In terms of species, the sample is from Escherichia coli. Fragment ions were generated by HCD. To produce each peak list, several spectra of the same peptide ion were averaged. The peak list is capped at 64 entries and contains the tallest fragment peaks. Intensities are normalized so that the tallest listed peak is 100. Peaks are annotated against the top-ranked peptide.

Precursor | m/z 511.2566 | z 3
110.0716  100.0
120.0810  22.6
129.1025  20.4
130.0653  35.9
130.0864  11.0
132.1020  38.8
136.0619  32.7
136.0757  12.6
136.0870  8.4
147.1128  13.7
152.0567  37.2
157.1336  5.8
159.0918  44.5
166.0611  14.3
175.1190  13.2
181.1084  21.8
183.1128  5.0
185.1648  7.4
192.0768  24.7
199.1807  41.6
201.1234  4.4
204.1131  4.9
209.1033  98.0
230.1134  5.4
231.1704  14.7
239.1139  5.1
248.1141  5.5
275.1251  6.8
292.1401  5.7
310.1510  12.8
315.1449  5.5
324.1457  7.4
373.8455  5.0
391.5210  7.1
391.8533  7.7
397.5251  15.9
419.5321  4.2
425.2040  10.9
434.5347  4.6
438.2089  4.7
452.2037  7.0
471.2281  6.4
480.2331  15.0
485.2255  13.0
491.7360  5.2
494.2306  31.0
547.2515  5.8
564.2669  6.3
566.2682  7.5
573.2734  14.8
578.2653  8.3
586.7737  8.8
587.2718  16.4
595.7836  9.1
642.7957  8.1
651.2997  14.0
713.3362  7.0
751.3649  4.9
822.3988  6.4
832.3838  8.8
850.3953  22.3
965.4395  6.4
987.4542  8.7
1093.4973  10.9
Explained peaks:
y1 +L: 132.1020
y2 +V: 231.1704
b2 +AH: 209.1033
b3 +T: 310.1510
b4 +Q: 438.2089
b5 +Q: 566.2682
b6 +F: 713.3362
b7 +H: 850.3953
b8 +H: 987.4542
b8 2+: 494.2306
b9 2+ +W: 587.2718
b10 2+ +Q: 651.2997
b3-H2O: 292.1401
b5-NH3 2+: 275.1251
b7-H2O: 832.3838
b8-H2O 2+: 485.2255
b9-H2O 2+: 578.2653
a2: 181.1084
a7: 822.3988
internal TQ: 230.1134
internal HT: 239.1139
internal WQ: 315.1449
internal HW: 324.1457
internal HWQ: 452.2037
Imm-H: 110.0716
Imm-F: 120.0810
Imm-W: 159.0918
Assignment: AHTQQFHHWQVL (99%)
Molecular formula: C71H98N22O17
Calculated monoisotopic mass: 1530.7480 Da
Matched intensity: 54%
Bonds covered: 10 of 11
From protein: Ribosomal RNA small subunit methyltransferase C (rsmC, P39406)
Protein's organism: Escherichia coli